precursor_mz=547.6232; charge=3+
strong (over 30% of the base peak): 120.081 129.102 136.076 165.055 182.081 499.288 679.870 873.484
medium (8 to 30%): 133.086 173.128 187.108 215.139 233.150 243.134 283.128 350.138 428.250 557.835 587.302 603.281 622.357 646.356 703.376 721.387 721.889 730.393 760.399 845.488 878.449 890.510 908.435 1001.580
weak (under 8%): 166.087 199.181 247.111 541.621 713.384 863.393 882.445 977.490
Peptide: KGLEAFGGLKLEDTY [firm]
Calculated mass: 1639.8457 Da
Precursor mass error: +1.2 ppm
Cleavages seen: 11 of 14
Order not shown by the fragments: K1-E4
Matched peaks:
mz,ion
182.081,y1+
283.128,y2+
428.250,b4+
499.288,b5+
646.356,b6+
703.376,b7+
760.399,b8+
873.484,b9+
1001.580,b10+
557.835,b11++
622.357,b12++
679.870,b13++
730.393,b14++
977.490,y9-H2O+
721.387,b14-H2O++
845.488,a9+
541.621,precursor-H2O+++
215.139,internal LE-CO
243.134,internal LE
120.081,Imm-F
136.076,Imm-Y
721.889,b14-H2O++ M+1

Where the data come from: The analysed material came from Homo sapiens. Digestion protocol: none (no protease). Spectra from Orbitrap Fusion Lumos, fragmentation method HCD.